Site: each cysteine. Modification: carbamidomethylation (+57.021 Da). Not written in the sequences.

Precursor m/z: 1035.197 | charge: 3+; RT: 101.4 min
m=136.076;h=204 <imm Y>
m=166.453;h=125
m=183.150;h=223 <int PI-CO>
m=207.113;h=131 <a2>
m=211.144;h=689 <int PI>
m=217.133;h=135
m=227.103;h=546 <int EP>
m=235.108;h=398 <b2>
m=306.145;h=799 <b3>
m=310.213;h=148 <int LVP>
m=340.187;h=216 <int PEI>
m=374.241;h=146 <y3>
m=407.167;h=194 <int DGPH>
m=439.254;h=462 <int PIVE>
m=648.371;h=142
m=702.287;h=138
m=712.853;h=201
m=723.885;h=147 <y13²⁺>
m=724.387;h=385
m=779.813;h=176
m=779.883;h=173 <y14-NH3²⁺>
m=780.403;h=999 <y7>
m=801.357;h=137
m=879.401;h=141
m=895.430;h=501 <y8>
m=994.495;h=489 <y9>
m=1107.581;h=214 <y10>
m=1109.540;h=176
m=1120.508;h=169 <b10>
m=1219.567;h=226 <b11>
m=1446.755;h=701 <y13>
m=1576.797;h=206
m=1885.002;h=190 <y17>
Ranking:
1. YAAICQENGLVPIVEPEILVDGPHDINK: very likely
Modified residues: only the fixed ones; Explained intensity: 80%; Bonds covered: 10 of 27; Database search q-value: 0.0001; Protein match: Fructose-bisphosphate aldolase (KK1_010158, A0A151TV39); Residues: 169-196; Species: Cajanus cajan; Precursor neutral mass: 3102.569 Da

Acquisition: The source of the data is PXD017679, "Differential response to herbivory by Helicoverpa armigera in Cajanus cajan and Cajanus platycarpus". Species sampled: Cajanus cajan. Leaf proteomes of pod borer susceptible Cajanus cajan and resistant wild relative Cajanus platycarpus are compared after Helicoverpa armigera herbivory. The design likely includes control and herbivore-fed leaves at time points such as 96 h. Recorded for this sample: material: leaf. Enzyme used for proteolysis: trypsin. Source instrument: Q Exactive HF.